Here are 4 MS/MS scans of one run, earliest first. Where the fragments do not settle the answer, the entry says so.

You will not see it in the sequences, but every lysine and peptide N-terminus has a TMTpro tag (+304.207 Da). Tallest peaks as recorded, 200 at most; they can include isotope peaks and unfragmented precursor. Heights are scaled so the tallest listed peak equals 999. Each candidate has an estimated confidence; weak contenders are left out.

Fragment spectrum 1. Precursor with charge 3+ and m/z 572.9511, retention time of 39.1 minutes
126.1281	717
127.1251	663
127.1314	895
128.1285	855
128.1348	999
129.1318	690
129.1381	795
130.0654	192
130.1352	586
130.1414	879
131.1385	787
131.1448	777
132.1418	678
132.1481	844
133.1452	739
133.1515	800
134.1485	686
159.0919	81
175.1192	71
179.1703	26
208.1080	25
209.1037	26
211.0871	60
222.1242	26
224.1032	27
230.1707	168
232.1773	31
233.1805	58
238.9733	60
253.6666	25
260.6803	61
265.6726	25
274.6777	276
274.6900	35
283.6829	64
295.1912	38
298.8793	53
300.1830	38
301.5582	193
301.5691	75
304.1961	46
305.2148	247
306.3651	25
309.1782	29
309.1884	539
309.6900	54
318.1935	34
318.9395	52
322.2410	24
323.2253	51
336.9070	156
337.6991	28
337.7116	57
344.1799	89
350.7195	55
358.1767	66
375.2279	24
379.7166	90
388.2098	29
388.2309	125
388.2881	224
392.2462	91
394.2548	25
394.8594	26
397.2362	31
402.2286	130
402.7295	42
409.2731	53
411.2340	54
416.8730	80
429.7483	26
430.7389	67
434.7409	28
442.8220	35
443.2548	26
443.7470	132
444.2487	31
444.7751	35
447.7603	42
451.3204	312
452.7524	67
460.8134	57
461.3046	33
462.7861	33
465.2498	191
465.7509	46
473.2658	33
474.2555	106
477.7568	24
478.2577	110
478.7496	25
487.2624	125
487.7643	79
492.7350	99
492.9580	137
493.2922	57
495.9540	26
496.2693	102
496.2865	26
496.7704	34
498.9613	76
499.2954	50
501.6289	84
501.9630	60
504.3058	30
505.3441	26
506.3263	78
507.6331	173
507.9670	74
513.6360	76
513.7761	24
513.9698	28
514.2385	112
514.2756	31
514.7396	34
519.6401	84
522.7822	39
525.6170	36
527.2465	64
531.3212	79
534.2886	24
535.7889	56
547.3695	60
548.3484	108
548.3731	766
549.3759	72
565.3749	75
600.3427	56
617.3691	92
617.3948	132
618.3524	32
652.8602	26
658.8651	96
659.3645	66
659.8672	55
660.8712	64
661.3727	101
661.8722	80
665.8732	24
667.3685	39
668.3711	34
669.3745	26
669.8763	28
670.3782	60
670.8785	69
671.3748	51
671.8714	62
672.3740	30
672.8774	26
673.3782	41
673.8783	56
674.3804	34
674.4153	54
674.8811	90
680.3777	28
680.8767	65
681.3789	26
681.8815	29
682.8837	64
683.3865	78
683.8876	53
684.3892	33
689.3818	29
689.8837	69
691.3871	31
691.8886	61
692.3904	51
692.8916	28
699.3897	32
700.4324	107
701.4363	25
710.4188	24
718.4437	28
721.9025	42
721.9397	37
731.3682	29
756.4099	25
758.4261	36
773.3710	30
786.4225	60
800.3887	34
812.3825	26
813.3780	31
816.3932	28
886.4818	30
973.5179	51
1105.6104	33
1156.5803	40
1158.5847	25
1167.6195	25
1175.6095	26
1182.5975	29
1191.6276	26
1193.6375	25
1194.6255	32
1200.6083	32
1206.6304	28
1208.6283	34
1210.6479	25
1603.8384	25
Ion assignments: 451.3204 -> y1+ +K, 548.3731 -> y2+ +P, 274.6900 -> y2++, 392.2462 -> b1+ +S, 548.3484 -> b2+ +R, 274.6777 -> b2++, 358.1767 -> b3++ +S[Phospho], 617.3948 -> y3-H3PO4+, 718.4437 -> y4-H3PO4+, 531.3212 -> b2-NH3+, 265.6726 -> b2-H2O++, 617.3691 -> b3-H3PO4+, 309.1884 -> b3-H3PO4++, 402.2286 -> b4-H3PO4++, 452.7524 -> b5-H3PO4++, 492.7350 -> b5-H2O++, 159.0919 -> immonium W, 305.2148 -> whole tag, 126.1281 -> tag reporter, 127.1251 -> tag reporter, 127.1314 -> tag reporter, 128.1285 -> tag reporter, 128.1348 -> tag reporter, 129.1318 -> tag reporter, 129.1381 -> tag reporter, 130.1352 -> tag reporter, 130.1414 -> tag reporter, 131.1385 -> tag reporter, 131.1448 -> tag reporter, 132.1418 -> tag reporter, 132.1481 -> tag reporter, 133.1452 -> tag reporter, 133.1515 -> tag reporter, 134.1485 -> tag reporter, 309.6900 -> b3-H3PO4++ M+1, 402.7295 -> b4-H3PO4++ M+1, 549.3759 -> y2+ M+1
ID: SRS[Phospho]WTS[Phospho]PK (85%); alternatively SRS[Phospho]WT[Phospho]SPK (10%)
Protein's organism: Mus musculus
Order taken from the database: W4-S6

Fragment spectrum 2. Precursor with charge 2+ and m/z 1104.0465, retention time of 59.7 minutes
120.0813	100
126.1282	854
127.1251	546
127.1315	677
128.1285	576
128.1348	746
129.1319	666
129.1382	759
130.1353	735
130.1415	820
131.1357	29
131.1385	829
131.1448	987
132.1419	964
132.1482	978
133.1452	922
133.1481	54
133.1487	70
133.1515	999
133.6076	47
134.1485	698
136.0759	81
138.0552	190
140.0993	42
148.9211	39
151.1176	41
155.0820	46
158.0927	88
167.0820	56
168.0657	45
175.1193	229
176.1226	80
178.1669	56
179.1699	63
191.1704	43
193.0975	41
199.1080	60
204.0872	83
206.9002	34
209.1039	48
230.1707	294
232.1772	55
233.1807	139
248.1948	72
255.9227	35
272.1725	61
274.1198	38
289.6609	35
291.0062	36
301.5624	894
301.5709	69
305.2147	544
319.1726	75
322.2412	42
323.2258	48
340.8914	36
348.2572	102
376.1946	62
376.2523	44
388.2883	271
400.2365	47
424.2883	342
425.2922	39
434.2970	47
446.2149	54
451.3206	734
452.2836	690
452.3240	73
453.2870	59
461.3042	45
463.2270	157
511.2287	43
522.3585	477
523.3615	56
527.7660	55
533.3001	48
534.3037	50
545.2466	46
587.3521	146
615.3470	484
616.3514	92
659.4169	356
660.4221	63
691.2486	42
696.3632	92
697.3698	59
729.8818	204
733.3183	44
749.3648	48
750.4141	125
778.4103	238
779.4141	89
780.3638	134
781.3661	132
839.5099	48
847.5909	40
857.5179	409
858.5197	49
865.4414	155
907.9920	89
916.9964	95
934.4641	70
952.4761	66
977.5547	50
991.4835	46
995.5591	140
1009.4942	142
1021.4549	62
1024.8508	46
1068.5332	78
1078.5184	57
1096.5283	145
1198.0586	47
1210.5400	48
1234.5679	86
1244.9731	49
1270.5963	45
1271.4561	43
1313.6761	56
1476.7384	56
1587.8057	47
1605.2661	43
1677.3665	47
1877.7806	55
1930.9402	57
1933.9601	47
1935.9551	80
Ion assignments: 451.3206 -> y1+ +K, 522.3585 -> y2+ +A, 659.4169 -> y3+ +H, 857.5179 -> y5+ +PT, 452.2836 -> b1+ +F, 615.3470 -> b2+ +Y, 778.4103 -> b3+ +Y, 865.4414 -> b4+ +S, 952.4761 -> b5+ +S, 1009.4942 -> b6+ +G, 1096.5283 -> b7+ +S, 434.2970 -> y1-NH3+, 839.5099 -> y5-H2O+, 934.4641 -> b5-H2O+, 991.4835 -> b6-H2O+, 1078.5184 -> b7-H2O+, 424.2883 -> a1+, 587.3521 -> a2+, 750.4141 -> a3+, 1068.5332 -> a7+, 199.1080 -> int PT, 209.1039 -> int HA, 120.0813 -> immonium F, 136.0759 -> immonium Y, 305.2147 -> whole tag, 126.1282 -> tag reporter, 127.1251 -> tag reporter, 127.1315 -> tag reporter, 128.1285 -> tag reporter, 128.1348 -> tag reporter, 129.1319 -> tag reporter, 129.1382 -> tag reporter, 130.1353 -> tag reporter, 130.1415 -> tag reporter, 131.1357 -> tag reporter, 131.1385 -> tag reporter, 131.1448 -> tag reporter, 132.1419 -> tag reporter, 132.1482 -> tag reporter, 133.1452 -> tag reporter, 133.1481 -> tag reporter, 133.1487 -> tag reporter, 133.1515 -> tag reporter, 134.1485 -> tag reporter, 425.2922 -> a1+ M+1, 452.3240 -> y1+ M+1, 453.2870 -> b1+ M+1, 523.3615 -> y2+ M+1, 616.3514 -> b2+ M+1, 660.4221 -> y3+ M+1, 779.4141 -> b3+ M+1, 858.5197 -> y5+ M+1
ID: FYYSSGSSS[Phospho]PTHAK (80%); alternatively FYYSSGSS[Phospho]SPTHAK (10%)
Protein's organism: Mus musculus

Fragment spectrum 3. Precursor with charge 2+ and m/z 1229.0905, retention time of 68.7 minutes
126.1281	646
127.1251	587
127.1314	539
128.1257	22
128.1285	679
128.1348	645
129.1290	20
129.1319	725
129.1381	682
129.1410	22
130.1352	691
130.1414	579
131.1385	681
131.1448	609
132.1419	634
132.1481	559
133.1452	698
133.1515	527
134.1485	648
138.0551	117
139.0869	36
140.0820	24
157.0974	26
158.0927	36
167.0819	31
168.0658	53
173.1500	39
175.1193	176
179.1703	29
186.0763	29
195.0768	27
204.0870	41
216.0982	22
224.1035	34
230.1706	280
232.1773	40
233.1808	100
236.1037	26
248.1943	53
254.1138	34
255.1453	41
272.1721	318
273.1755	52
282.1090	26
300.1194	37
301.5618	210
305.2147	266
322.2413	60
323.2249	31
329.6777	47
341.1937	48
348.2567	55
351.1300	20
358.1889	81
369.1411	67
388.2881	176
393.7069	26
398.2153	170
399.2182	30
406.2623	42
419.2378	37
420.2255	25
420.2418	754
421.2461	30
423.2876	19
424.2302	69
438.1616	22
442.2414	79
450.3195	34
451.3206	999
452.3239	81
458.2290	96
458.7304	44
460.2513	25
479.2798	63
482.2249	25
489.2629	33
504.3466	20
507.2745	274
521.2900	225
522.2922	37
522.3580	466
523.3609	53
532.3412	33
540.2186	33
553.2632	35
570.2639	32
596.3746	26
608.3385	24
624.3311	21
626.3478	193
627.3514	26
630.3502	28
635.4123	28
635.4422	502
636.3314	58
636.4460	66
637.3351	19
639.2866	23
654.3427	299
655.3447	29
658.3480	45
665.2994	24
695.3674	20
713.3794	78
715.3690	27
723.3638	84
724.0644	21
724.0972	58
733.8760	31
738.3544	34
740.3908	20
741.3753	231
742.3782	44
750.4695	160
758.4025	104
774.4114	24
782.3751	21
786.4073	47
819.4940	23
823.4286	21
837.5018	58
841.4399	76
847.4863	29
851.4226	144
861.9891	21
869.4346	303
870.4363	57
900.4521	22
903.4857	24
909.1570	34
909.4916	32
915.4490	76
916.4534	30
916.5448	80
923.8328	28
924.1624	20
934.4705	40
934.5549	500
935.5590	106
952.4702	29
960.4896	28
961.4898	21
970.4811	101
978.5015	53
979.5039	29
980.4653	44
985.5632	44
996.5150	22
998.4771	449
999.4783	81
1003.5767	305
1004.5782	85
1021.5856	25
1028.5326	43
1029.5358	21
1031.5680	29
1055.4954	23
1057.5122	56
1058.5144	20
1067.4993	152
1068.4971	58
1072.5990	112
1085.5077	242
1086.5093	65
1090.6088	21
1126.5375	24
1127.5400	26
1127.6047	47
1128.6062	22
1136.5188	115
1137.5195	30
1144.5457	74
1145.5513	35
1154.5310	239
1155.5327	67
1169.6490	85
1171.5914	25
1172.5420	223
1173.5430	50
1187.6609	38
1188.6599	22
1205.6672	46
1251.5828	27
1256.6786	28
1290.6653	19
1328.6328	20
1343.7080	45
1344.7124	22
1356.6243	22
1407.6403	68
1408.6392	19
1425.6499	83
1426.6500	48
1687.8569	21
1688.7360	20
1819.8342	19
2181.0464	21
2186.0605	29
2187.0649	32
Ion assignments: 451.3206 -> y1+ +K, 522.3580 -> y2+ +A, 635.4422 -> y3+ +L, 750.4695 -> y4+ +D, 837.5018 -> y5+ +S, 934.5549 -> y6+ +P, 420.2418 -> b1+ +D, 507.2745 -> b2+ +S, 654.3427 -> b3+ +F, 741.3753 -> b4+ +S, 869.4346 -> b5+ +Q, 998.4771 -> b6+ +E, 1085.5077 -> b7+ +S, 1172.5420 -> b8+ +S, 1356.6243 -> b10+ +PS, 504.3466 -> y2-H2O+, 819.4940 -> y5-H2O+, 916.5448 -> y6-H2O+, 1003.5767 -> y7-H3PO4+, 1090.6088 -> y8-H3PO4+, 1187.6609 -> y9-H3PO4+, 970.4811 -> y16-H3PO4++, 489.2629 -> b2-H2O+, 636.3314 -> b3-H2O+, 723.3638 -> b4-H2O+, 851.4226 -> b5-H2O+, 980.4653 -> b6-H2O+, 1067.4993 -> b7-H2O+, 1154.5310 -> b8-H2O+, 1251.5828 -> b9-H2O+, 1425.6499 -> b11-H3PO4+, 479.2798 -> a2+, 626.3478 -> a3+, 713.3794 -> a4+, 841.4399 -> a5+, 1057.5122 -> a7+, 1144.5457 -> a8+, 1328.6328 -> a10+, 216.0982 -> int SQ, 282.1090 -> int PSD-H2O, 300.1194 -> int PSD, 305.2147 -> whole tag, 126.1281 -> tag reporter, 127.1251 -> tag reporter, 127.1314 -> tag reporter, 128.1257 -> tag reporter, 128.1285 -> tag reporter, 128.1348 -> tag reporter, 129.1290 -> tag reporter, 129.1319 -> tag reporter, 129.1381 -> tag reporter, 129.1410 -> tag reporter, 130.1352 -> tag reporter, 130.1414 -> tag reporter, 131.1385 -> tag reporter, 131.1448 -> tag reporter, 132.1419 -> tag reporter, 132.1481 -> tag reporter, 133.1452 -> tag reporter, 133.1515 -> tag reporter, 134.1485 -> tag reporter, 421.2461 -> b1+ M+1, 452.3239 -> y1+ M+1, 523.3609 -> y2+ M+1, 627.3514 -> a3+ M+1, 636.4460 -> y3+ M+1, 637.3351 -> b3-H2O+ M+1, 655.3447 -> b3+ M+1, 742.3782 -> b4+ M+1, 870.4363 -> b5+ M+1, 935.5590 -> y6+ M+1, 999.4783 -> b6+ M+1, 1004.5782 -> y7-H3PO4+ M+1, 1058.5144 -> a7+ M+1, 1068.4971 -> b7-H2O+ M+1, 1086.5093 -> b7+ M+1, 1145.5513 -> a8+ M+1, 1155.5327 -> b8-H2O+ M+1, 1173.5430 -> b8+ M+1, 1188.6599 -> y9-H3PO4+ M+1, 1426.6500 -> b11-H3PO4+ M+1
ID: DSFSQESSPSS[Phospho]PSDLAK (90%)
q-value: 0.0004
Protein's organism: Mus musculus
Order taken from the database: P9-S10

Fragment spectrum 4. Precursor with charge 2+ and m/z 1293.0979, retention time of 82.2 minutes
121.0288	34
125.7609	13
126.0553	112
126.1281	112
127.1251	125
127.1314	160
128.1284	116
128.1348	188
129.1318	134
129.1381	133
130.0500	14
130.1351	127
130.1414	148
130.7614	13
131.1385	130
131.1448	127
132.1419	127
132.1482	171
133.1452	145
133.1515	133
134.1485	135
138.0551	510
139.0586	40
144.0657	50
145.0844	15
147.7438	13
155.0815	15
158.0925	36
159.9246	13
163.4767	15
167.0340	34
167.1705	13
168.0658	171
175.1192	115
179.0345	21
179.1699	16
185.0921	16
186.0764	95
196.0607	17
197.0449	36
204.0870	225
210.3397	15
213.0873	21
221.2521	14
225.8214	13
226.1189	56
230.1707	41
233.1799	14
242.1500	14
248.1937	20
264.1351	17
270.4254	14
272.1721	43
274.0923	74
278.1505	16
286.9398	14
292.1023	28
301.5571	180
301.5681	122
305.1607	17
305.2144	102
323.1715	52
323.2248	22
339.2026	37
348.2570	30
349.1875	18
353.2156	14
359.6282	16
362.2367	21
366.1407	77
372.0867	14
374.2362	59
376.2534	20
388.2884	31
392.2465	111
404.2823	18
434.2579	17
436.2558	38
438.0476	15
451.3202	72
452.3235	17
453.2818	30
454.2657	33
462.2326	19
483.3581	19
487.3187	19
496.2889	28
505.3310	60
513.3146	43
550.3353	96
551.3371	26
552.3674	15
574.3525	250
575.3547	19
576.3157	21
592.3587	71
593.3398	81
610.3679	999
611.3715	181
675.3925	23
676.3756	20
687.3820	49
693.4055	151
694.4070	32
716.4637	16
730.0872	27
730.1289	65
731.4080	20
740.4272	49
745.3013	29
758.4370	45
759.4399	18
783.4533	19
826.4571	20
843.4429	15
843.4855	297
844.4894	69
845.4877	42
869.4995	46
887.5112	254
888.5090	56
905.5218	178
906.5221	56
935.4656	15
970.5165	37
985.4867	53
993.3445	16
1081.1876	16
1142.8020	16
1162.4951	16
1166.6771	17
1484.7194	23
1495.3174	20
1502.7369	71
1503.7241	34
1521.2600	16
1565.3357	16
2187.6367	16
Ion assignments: 175.1192 -> y1+ +R, 513.3146 -> y4+ +PQL, 610.3679 -> y5+ +P, 985.4867 -> y8+ +PPT[Phospho], 392.2465 -> b1+ +S, 505.3310 -> b2+ +L, 158.0925 -> y1-NH3+, 496.2889 -> y4-NH3+, 593.3398 -> y5-NH3+, 693.4055 -> y6-H3PO4+, 887.5112 -> y8-H3PO4+, 487.3187 -> b2-H2O+, 574.3525 -> b3-H3PO4+, 758.4370 -> b5-H3PO4+, 970.5165 -> b7-H3PO4+, 1502.7369 -> b13-H3PO4+, 323.1715 -> int PPQ, 339.2026 -> int PQL, 436.2558 -> int PPQL, 305.2144 -> whole tag, 126.1281 -> tag reporter, 127.1251 -> tag reporter, 127.1314 -> tag reporter, 128.1284 -> tag reporter, 128.1348 -> tag reporter, 129.1318 -> tag reporter, 129.1381 -> tag reporter, 130.1351 -> tag reporter, 130.1414 -> tag reporter, 131.1385 -> tag reporter, 131.1448 -> tag reporter, 132.1419 -> tag reporter, 132.1482 -> tag reporter, 133.1452 -> tag reporter, 133.1515 -> tag reporter, 134.1485 -> tag reporter, 575.3547 -> b3-H3PO4+ M+1, 611.3715 -> y5+ M+1, 694.4070 -> y6-H3PO4+ M+1, 759.4399 -> b5-H3PO4+ M+1, 888.5090 -> y8-H3PO4+ M+1
ID: SLS[Phospho]PSPDSSTAADPPT[Phospho]PPQLR (70%); alternatively SLSPS[Phospho]PDSSTAADPPT[Phospho]PPQLR (25%)
Protein's organism: Mus musculus

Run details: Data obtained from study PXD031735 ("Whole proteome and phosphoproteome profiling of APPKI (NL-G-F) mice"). Sample from Mus musculus. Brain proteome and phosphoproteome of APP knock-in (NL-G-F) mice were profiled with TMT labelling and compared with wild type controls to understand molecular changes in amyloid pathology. Sample details: material: brain. enzyme=trypsin. Acquisition: HCD on Q Exactive HF.